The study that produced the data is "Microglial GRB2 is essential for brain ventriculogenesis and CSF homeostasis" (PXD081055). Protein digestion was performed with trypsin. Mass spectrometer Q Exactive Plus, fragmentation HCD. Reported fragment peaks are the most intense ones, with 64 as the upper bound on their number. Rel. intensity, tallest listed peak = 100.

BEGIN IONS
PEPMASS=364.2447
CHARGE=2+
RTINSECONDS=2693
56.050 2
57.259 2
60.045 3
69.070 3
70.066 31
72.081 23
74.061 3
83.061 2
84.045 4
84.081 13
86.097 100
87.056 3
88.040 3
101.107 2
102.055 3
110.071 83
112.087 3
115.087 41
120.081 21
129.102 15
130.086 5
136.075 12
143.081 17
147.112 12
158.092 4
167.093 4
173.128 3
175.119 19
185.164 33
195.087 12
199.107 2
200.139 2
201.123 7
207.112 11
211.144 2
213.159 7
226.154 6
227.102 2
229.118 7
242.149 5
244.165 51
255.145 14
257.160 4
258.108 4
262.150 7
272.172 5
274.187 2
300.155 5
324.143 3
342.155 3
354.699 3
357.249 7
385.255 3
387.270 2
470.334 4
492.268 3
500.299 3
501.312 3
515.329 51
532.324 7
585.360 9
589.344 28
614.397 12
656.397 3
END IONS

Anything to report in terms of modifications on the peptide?
Negative.

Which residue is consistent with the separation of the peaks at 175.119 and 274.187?
The spacing comes out at 99.068. That corresponds to valine (V), residue mass 99.068.

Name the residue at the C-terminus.
R (arginine).

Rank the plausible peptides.
IVGAIVR
Est. probability: 0.95
Other candidates: none in contention

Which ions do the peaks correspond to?
imm. L/I = 86.097, y5 = 515.329, a2 = 185.164, imm. V = 72.081, y1 = 175.119, y6 = 614.397, b2 = 213.159, internal GAI = 242.149, y2-NH3 = 257.160, y1-NH3 = 158.092, imm. R-NH3 = 112.087, y3 = 387.270, y2 = 274.187

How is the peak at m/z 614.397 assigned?
The peak at m/z 614.397 comes from y6, that is, the last 6 residues (VGAIVR), charge 1+.

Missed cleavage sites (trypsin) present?
The peptide contains none.